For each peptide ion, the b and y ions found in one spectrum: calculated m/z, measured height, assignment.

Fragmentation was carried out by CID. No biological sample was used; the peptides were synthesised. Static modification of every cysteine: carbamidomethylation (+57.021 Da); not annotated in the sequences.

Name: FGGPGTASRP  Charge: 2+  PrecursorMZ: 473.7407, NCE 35
205.097:17 <b2>
262.119:23 <b3>
272.172:4 <y2>
343.185:36 <y7^2+>
359.171:40 <b4>
359.204:40 <y3>
371.696:72 <y8^2+>
400.206:33 <y9^2+>
416.193:100 <b5>
416.209:100 <b9^2+>
430.241:85 <y4>
517.241:13 <b6>
531.289:13 <y5>
588.278:24 <b7>
588.310:24 <y6>
675.310:5 <b8>
685.363:31 <y7>
742.384:18 <y8>
799.406:23 <y9>
831.411:28 <b9>

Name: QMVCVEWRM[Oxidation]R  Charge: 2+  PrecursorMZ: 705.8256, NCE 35
260.106:34 <b2>
322.154:12 <y2>
359.175:45 <b3>
397.192:33 <y5^2+>
446.727:16 <y6^2+>
478.255:11 <y3>
519.205:24 <b4>
526.742:5 <y7^2+>
545.252:21 <b8^2+>
576.276:39 <y8^2+>
618.274:27 <b5>
618.770:27 <b9^2+>
641.796:95 <y9^2+>
747.316:100 <b6>
793.377:18 <y5>
892.446:18 <y6>
933.396:9 <b7>
1052.476:18 <y7>
1089.497:37 <b8>
1151.545:7 <y8>
1236.532:37 <b9>
1282.585:3 <y9>

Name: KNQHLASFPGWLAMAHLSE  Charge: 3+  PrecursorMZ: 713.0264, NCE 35
235.092:4 <y2>
243.121:1 <y4^2+>
243.145:1 <b2>
254.635:1 <b4^2+>
278.640:1 <y5^2+>
311.177:2 <b5^2+>
344.160:1 <y6^2+>
346.696:5 <b6^2+>
348.177:3 <y3>
371.204:2 <b3>
390.212:4 <b7^2+>
436.221:1 <y8^2+>
463.746:23 <b8^2+>
485.235:8 <y4>
508.263:5 <b4>
512.272:9 <b9^2+>
529.260:2 <y9^2+>
540.783:10 <b10^2+>
556.273:13 <y5>
606.298:41 <y11^2+>
621.347:8 <b5>
633.823:67 <b11^2+>
679.832:10 <y12^2+>
687.313:25 <y6>
690.365:100 <b12^2+>
692.384:8 <b6>
723.348:1 <y13^2+>
725.883:28 <b13^2+>
758.350:56 <y7>
779.416:6 <b7>
791.403:18 <b14^2+>
815.408:3 <y15^2+>
871.434:34 <y8>
895.451:19 <b16^2+>
926.484:39 <b8>
947.967:1 <y17^2+>
951.993:27 <b17^2+>
1023.537:1 <b9>
1057.514:6 <y9>
1080.558:3 <b10>
1114.535:7 <y10>
1211.588:17 <y11>
1266.638:1 <b11>
1358.656:1 <y12>
1379.722:1 <b12>
1445.688:1 <y13>
1516.725:1 <y14>

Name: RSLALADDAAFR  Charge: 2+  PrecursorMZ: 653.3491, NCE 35
244.140:1 <b2>
306.695:1 <b6^2+>
322.187:1 <y2>
357.224:1 <b3>
383.180:1 <y7^2+>
393.224:2 <y3>
421.722:1 <b8^2+>
428.262:2 <b4>
439.722:1 <y8^2+>
457.241:1 <b9^2+>
464.262:100 <y4>
475.241:1 <y9^2+>
492.759:1 <b10^2+>
541.346:4 <b5>
566.293:1 <b11^2+>
575.299:1 <y11^2+>
579.289:58 <y5>
612.383:5 <b6>
694.315:4 <y6>
727.410:61 <b7>
765.353:5 <y7>
842.437:93 <b8>
878.437:5 <y8>
913.474:6 <b9>
949.474:5 <y9>
984.511:16 <b10>
1062.558:5 <y10>
1131.579:13 <b11>
1149.590:12 <y11>

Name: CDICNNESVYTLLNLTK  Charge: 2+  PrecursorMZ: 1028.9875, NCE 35
361.245:9 <y3>
389.149:16 <b3>
475.287:31 <y4>
483.287:1 <y8^2+>
549.180:7 <b4>
576.337:1 <y10^2+>
588.372:37 <y5>
663.223:5 <b5>
697.880:1 <y12^2+>
701.456:26 <y6>
777.265:5 <b6>
802.503:50 <y7>
834.917:7 <y14^2+>
891.459:17 <y15^2+>
906.308:18 <b7>
965.567:100 <y8>
993.340:5 <b8>
1064.635:24 <y9>
1092.408:14 <b9>
1151.667:54 <y10>
1255.472:10 <b10>
1280.710:22 <y11>
1356.520:6 <b11>
1394.753:17 <y12>
1469.604:8 <b12>
1508.796:21 <y13>
1582.688:10 <b13>
1668.826:25 <y14>
1696.731:4 <b14>
1781.910:2 <y15>
1809.815:5 <b15>
1896.937:1 <y16>
1910.862:1 <b16>

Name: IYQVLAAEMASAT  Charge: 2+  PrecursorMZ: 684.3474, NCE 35
277.155:100 <b2>
278.135:13 <y3>
349.172:2 <y4>
405.213:9 <b3>
480.212:11 <y5>
504.282:13 <b4>
609.255:29 <y6>
617.366:29 <b5>
688.403:1 <b6>
751.329:11 <y8>
759.440:7 <b7>
864.413:2 <y9>
888.483:7 <b8>
963.482:4 <y10>
1019.523:10 <b9>
1090.560:4 <b10>
1091.540:78 <y11>
1248.629:4 <b12>